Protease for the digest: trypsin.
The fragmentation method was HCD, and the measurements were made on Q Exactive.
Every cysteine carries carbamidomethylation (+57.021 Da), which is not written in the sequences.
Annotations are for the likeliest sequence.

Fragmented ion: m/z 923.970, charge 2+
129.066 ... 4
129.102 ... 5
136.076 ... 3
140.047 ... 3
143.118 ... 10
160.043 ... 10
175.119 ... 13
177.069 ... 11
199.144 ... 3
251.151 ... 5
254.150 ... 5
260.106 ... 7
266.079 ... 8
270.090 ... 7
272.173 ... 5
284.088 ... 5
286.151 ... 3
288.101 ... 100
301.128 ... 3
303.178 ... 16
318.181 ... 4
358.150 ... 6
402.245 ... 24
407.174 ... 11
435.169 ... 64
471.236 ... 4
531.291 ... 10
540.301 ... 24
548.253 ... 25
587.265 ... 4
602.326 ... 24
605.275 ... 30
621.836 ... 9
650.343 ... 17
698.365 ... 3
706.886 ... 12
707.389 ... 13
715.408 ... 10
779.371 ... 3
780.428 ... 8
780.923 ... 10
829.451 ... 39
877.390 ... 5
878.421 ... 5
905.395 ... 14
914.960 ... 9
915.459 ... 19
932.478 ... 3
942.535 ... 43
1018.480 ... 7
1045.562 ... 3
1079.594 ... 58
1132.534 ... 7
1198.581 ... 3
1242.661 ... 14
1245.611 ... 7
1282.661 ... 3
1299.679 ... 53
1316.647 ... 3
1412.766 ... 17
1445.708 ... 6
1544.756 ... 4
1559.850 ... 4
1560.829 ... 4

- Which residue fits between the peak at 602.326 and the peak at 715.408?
  Subtraction gives 113.082, which matches the residue mass of leucine or isoleucine (L/I) (113.084).

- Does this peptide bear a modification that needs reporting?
  Yep: formylation on the N-terminus.

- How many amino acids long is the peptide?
  Its length is 16 residues.

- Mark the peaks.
  internal GA (129.066), Imm-Y (136.076), b1+ (160.043), y1+ (175.119), internal HL (251.151), a2+ (260.106), b2-H2O+ (270.090), y3-NH3+ (286.151), b2+ (288.101), internal YH (301.128), y3+ (303.178), internal FLG (318.181), internal GYH (358.150), y4+ (402.245), a3+ (407.174), b3+ (435.169), internal LGYH (471.236), y5+ (531.291), y10++ (540.301), b4+ (548.253), b5-H2O+ (587.265), y6+ (602.326), b5+ (605.275), y11++ (621.836), y12++ (650.343), y13++ (706.886), y13++ 13C (707.389), y7+ (715.408), y8+ (829.451), b7+ (905.395), precursor-H2O++ (914.960), precursor-NH3++ (915.459), y9+ (942.535), b8+ (1018.480), y10+ (1079.594), b9+ (1132.534), y11+ (1242.661), b10+ (1245.611), y12-NH3+ (1282.661), y12+ (1299.679), b11+ (1316.647), y13+ (1412.766), b13+ (1544.756)

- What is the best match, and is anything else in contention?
  (fo)-MQFLGYHLNIAEVGAR
ID confidence: 90%